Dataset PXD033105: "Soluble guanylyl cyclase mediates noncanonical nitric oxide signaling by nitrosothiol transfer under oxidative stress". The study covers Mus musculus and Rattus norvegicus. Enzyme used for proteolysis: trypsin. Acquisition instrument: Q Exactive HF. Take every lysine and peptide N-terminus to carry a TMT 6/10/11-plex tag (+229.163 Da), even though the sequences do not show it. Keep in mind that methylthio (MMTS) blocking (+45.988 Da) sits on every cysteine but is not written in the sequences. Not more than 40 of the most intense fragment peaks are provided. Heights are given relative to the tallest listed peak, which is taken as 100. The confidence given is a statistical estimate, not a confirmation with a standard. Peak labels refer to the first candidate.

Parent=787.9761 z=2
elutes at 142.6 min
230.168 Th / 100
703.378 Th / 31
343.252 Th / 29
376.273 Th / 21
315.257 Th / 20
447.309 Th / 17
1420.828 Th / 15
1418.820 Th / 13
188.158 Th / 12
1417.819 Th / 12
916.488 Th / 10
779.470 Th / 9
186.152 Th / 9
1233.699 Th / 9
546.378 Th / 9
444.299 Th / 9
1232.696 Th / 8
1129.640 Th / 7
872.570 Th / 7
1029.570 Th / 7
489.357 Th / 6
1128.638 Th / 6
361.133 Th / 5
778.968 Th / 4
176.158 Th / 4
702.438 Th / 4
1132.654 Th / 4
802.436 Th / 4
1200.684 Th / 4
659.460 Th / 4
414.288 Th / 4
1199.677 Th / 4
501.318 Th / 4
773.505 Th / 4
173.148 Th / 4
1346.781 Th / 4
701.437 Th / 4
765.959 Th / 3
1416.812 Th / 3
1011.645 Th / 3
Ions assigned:
mz,ion
376.273,y1
447.309,y2
546.378,y3
659.460,y4
773.505,y5
872.570,y6
1232.696,y10
343.252,b1
444.299,b2
501.318,b3
703.378,b5
916.488,b7
1029.570,b8
1128.638,b9
1199.677,b10
315.257,a1
778.968,p-H2O^2+
361.133,int TGSD
230.168,whole tag
1129.640,b9 isotope
1200.684,b10 isotope
1233.699,y10 isotope
Hits:
#1 LTGSDVNLVAK (confidence 99%)
Modifications: only the fixed ones
Elemental formula: C64[13C]8H125N15[15N]2O21
Monoisotopic mass: 1573.9445 Da
Explained intensity: 73%
Backbone bonds with an ion: 9 of 10
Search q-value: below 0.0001
Residues whose order the peaks leave open: S4-D5